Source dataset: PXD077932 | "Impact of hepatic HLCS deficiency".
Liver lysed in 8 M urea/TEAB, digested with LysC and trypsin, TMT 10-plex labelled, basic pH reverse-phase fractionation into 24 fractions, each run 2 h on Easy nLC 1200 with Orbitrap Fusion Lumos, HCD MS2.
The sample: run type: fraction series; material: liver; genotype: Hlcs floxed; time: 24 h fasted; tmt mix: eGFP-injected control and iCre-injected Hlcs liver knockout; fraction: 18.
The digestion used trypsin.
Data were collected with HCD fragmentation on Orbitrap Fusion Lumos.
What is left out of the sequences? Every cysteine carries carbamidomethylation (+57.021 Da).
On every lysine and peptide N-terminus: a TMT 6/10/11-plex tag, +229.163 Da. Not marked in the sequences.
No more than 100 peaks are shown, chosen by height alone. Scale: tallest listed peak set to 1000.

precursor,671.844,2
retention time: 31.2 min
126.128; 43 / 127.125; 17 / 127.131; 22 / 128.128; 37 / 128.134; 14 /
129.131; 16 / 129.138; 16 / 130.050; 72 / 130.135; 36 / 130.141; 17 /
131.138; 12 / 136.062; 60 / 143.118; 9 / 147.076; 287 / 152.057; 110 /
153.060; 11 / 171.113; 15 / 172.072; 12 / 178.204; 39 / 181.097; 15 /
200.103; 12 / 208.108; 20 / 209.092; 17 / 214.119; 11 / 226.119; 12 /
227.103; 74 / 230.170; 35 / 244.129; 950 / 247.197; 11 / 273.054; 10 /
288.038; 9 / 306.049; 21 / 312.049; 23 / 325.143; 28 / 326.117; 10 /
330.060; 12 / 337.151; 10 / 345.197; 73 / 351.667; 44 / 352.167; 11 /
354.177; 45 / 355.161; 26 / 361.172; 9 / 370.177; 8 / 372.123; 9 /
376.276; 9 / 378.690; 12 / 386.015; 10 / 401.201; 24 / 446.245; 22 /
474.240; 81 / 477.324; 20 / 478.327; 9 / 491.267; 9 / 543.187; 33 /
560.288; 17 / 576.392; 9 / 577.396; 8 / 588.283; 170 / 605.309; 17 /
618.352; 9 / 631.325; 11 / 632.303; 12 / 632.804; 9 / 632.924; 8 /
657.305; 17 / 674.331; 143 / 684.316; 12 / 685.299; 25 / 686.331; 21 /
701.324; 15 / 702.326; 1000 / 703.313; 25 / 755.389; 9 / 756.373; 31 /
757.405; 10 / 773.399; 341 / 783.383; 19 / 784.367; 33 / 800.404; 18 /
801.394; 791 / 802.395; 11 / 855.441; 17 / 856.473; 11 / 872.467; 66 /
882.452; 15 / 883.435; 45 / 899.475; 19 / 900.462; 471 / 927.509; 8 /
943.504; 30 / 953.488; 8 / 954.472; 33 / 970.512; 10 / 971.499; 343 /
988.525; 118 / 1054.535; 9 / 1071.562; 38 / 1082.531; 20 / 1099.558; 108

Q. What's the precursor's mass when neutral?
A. The neutral mass is 1341.673 Da, from (m/z − 1.00728) × 2.

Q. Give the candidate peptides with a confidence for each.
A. DENNVVAQPQ
Chance of being right: 99%
Not ruled out: none in contention

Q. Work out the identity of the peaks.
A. y1+ (147.08); y2+ (244.13); b1+ (345.20); b2+ (474.24); b3+ (588.28); b4+ (702.33); b5+ (801.39); b6+ (900.46); b7+ (971.50); b8+ (1099.56); y2-H2O+ (226.12); y2-NH3+ (227.10); y3-H2O+ (354.18); y3-NH3+ (355.16); b4-H2O+ (684.32); b4-NH3+ (685.30); b5-H2O+ (783.38); b5-NH3+ (784.37); b6-H2O+ (882.45); b6-NH3+ (883.44); b7-H2O+ (953.49); b7-NH3+ (954.47); b8-NH3+ (1082.53); a2+ (446.25); a3+ (560.29); a4+ (674.33); a5+ (773.40); a6+ (872.47); a7+ (943.50); a8+ (1071.56); internal VA-CO (143.12); internal VA (171.11); internal AQ (200.10); internal NV (214.12); cleaved tag (230.17); tag reporter (126.13); tag reporter (127.13); tag reporter (127.13); tag reporter (128.13); tag reporter (128.13); tag reporter (129.13); tag reporter (129.14); tag reporter (130.14); tag reporter (130.14); tag reporter (131.14); b5+ iso1 (802.40)

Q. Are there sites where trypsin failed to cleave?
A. Zero missed sites.

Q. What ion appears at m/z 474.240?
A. Peak m/z 474.240 -> b2+: the first 2 residues (DE), charge 1+.

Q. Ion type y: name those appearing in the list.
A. y1 and y2.